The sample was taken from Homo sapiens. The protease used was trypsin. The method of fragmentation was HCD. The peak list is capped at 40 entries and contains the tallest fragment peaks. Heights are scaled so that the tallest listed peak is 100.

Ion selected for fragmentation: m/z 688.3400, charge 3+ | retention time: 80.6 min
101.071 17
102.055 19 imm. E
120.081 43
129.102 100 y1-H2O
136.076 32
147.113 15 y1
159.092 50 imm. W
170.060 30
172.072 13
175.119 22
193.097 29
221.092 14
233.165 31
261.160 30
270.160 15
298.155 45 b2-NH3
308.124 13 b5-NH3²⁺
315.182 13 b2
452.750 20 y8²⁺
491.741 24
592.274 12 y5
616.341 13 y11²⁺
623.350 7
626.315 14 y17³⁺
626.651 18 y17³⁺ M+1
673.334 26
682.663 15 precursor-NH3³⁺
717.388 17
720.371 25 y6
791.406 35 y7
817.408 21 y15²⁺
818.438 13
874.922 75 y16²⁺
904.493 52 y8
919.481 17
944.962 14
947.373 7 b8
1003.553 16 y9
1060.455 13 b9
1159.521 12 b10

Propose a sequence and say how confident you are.
- WKDSDEADLVLAKEANMK [99%]